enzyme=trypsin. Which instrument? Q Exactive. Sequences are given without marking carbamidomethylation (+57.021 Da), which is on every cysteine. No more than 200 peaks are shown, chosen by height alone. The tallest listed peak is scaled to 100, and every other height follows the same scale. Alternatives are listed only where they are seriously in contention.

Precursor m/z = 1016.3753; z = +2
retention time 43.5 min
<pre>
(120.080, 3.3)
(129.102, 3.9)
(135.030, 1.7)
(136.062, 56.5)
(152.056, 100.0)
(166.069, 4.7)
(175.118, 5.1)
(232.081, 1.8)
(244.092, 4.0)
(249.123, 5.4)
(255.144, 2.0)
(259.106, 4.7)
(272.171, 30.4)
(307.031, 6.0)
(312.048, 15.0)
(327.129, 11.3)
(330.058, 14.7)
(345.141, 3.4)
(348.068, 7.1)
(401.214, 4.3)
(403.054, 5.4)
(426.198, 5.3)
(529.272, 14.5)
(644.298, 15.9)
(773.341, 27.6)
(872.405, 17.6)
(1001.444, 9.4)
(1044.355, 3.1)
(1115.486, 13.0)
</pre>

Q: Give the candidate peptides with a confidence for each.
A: EFGDGS(ph)DENEVEDQEPR
Posterior probability: 0.99
Other candidates: none in contention

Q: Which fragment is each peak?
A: y2 = 272.171, y6 = 773.341, y7 = 872.405, y5 = 644.298, y4 = 529.272, y9 = 1115.486, y8 = 1001.444, a2 = 249.123, y1 = 175.118, b2-18 = 259.106, y3 = 401.214, imm(F) = 120.080, y2-17 = 255.144

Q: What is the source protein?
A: DnaJ homolog subfamily C member 21 (Dnajc21, E9Q8D0), residues 278 to 294.

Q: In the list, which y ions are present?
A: y1, y2, y3, y4, y5, y6, y7, y8 and y9.